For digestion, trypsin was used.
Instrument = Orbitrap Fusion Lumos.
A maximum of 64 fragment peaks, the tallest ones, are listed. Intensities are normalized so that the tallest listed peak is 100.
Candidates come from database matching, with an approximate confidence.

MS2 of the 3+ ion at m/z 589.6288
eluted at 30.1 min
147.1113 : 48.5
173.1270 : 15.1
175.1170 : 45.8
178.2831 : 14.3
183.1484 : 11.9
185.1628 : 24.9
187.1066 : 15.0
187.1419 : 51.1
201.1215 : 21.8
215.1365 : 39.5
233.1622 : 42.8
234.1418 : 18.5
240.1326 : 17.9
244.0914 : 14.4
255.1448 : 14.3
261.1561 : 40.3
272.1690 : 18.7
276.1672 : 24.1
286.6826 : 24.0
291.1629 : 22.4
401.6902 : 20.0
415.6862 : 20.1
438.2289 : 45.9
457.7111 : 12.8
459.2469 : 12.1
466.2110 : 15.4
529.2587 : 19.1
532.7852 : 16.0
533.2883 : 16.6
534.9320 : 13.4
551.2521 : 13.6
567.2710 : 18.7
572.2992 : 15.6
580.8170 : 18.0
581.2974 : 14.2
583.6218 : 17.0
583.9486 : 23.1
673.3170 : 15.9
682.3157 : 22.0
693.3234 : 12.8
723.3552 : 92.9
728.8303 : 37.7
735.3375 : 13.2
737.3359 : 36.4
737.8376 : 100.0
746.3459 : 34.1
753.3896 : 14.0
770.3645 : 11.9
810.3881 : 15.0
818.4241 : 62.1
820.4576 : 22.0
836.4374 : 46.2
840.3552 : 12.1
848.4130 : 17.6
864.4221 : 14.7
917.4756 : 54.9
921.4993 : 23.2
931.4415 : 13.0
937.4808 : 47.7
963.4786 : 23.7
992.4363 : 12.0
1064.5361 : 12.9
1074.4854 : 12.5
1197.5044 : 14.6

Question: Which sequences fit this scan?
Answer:
1) FKQDSSHTIGVEFGSK (confidence 0.99)

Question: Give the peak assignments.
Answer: 147.1113 y1 | 234.1418 y2 | 291.1629 y3 | 438.2289 y4 | 567.2710 y5 | 723.3552 y7 | 836.4374 y8 | 937.4808 y9 | 581.2974 y11^2 | 682.3157 y13^2 | 746.3459 y14^2 | 810.3881 y15^2 | 276.1672 b2 | 693.3234 b6 | 415.6862 b7^2 | 466.2110 b8^2 | 551.2521 b10^2 | 818.4241 y8-18 | 529.2587 y10-17^2 | 673.3170 y13-18^2 | 737.3359 y14-18^2 | 737.8376 y14-17^2 | 583.6218 p-18^3 | 583.9486 p-17^3 | 187.1419 TI-28 internal | 215.1365 TI internal | 244.0914 QD internal

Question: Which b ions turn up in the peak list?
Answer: b2, b6, b7, b8 and b10.